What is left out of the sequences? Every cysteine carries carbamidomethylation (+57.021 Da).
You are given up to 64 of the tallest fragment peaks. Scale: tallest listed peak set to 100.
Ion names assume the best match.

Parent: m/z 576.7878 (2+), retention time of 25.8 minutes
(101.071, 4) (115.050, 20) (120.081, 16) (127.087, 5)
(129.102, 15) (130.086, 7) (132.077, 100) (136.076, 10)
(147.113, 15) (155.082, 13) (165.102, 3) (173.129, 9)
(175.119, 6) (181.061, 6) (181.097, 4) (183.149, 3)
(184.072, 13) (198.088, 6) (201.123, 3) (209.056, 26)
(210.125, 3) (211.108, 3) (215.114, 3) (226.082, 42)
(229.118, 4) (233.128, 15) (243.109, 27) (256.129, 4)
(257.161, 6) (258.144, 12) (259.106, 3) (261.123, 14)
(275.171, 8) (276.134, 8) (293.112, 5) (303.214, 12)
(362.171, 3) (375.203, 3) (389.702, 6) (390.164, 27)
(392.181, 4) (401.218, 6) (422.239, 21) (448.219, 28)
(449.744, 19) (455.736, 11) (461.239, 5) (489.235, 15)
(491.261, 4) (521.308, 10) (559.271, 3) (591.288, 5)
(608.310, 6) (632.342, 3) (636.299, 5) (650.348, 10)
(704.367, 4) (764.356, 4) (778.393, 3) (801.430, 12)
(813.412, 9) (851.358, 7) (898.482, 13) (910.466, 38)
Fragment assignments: 147.113 = y(1); 275.171 = y(2); 422.239 = y(3); 521.308 = y(4); 650.348 = y(5); 813.412 = y(6); 910.466 = y(7); 455.736 = y(7)++; 243.109 = b(2); 129.102 = y(1)-H2O; 130.086 = y(1)-NH3; 257.161 = y(2)-H2O; 258.144 = y(2)-NH3; 632.342 = y(5)-H2O; 226.082 = b(2)-NH3; 215.114 = a(2); 375.203 = internal VFQ; 390.164 = internal PYE; 392.181 = internal YEV; 489.235 = internal PYEV; 636.299 = internal PYEVF; 764.356 = internal PYEVFQ; 101.071 = immonium Q; 120.081 = immonium F; 136.076 = immonium Y
Proposed peptide: NQPYEVFQK (near certain)
Mods: none; Elemental formula: C53H77N13O16; Explained intensity: 44%; Backbone bonds with an ion: 7 of 8; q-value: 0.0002; Taxon: Salmo salar; Precursor neutral mass: 1151.561 Da; Residues the ladder does not order: N1-Q2
Likely interfering peptide: GPTPPLGLNCK/2 at m/z 577.30, with 155.082 = b(2); 256.129 = b(3); 591.288 = y(5); 801.430 = y(7); 898.482 = y(8)

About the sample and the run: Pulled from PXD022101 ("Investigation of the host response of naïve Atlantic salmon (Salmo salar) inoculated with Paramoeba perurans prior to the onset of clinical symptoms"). The origin of the sample is Salmo salar. The protease used was trypsin. The mass spectrometer used was Q Exactive, with HCD as the fragmentation method.